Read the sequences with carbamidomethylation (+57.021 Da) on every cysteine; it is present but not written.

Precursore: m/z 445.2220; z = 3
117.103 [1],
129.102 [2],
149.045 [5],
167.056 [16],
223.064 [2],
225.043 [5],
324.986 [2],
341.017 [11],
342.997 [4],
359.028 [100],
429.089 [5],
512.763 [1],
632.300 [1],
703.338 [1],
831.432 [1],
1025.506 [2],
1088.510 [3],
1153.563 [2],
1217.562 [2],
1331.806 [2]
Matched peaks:
- y5, 632.300
- y6, 703.338
- y7, 831.432
- y9-H2O, 1088.510
- y10-NH3, 1217.562
Suggested sequence: VQQM[+15.9949]KAQAREE (90%)
PTMs: oxidation on M4; Elemental formula: C53H92N18O20S; Theoretical neutral mass: 1332.6456 Da; Precursor mass error: -1.1 ppm; Share of listed intensity explained: 5%; Measured neutral mass: 1332.644 Da; Order not shown by the fragments: V1-M4, Q7-E11

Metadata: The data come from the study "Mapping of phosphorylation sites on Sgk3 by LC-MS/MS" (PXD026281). Species: Homo sapiens. The study maps phosphorylation sites on recombinant human Sgk3 kinase purified from two expression hosts, insect Sf9 cells and human HEK 293T cells, to check stimulation loop, turn motif and hydrophobic motif phosphorylation. Each purified protein was digested with GluC and analysed by LC-MS/MS. Conditions of this sample: strain: HEK 293T cells (expression host); material: purified recombinant Sgk3 protein; extract: GluC digest. Digestion: Glu-C. Source instrument: Q Exactive. These are deconvoluted peaks, so an ion of higher charge, the precursor included, can appear at its 1+ m/z.